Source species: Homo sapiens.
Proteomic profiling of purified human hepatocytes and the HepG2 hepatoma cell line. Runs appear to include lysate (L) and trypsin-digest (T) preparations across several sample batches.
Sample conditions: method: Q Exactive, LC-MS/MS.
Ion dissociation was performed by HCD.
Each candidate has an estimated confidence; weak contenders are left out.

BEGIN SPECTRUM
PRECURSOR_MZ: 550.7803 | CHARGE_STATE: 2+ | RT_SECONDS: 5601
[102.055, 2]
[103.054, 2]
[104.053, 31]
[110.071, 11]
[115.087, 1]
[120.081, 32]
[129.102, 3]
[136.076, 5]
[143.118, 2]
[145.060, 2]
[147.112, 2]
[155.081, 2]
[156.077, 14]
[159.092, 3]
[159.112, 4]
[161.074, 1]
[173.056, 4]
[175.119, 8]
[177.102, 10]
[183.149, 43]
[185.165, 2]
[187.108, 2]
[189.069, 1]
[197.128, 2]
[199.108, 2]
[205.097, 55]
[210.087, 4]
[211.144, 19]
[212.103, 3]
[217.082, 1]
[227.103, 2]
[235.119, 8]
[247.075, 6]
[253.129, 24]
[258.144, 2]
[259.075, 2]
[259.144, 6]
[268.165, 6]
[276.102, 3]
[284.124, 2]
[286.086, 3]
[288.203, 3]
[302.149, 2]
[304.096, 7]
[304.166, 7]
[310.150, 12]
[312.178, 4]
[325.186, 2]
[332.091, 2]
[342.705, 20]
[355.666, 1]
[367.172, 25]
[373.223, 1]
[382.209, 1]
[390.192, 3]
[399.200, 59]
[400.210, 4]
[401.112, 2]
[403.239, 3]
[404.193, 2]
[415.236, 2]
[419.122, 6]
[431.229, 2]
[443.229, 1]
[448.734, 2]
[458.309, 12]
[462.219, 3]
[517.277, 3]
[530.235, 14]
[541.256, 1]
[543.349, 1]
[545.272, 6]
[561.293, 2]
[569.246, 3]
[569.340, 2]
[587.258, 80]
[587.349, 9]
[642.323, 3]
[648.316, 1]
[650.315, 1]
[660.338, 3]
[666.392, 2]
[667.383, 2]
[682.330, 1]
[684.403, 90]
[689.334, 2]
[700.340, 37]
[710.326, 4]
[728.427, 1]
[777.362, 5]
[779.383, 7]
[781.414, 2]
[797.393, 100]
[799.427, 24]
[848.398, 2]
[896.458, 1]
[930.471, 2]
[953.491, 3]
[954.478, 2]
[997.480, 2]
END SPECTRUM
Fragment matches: 156.077 [y1]; 253.129 [y2]; 310.150 [y3]; 367.172 [y4]; 530.235 [y5]; 587.258 [y6]; 700.340 [y7]; 797.393 [y8]; 399.200 [y8^2+]; 896.458 [y9]; 448.734 [y9^2+]; 953.491 [y10]; 205.097 [b2]; 304.166 [b3]; 235.119 [y2-18]; 177.102 [a2]; 155.081 [internal GP]; 183.149 [internal PL-28]; 197.128 [internal VP]; 211.144 [internal PL]; 212.103 [internal GGP]; 268.165 [internal PLG]; 431.229 [internal PLGY]; 545.272 [internal PLGYGG]; 110.071 [immonium H]; 120.081 [immonium F]; 136.076 [immonium Y]
What it could be:
1. FGVPLGYGGPH [99%]
Molecular formula: C53H73N13O13 | Precursor mass error: +0.9 ppm | Matched intensity: 62% | Organism: Homo sapiens | Precursor neutral mass: 1099.546 Da | Order taken from the database: none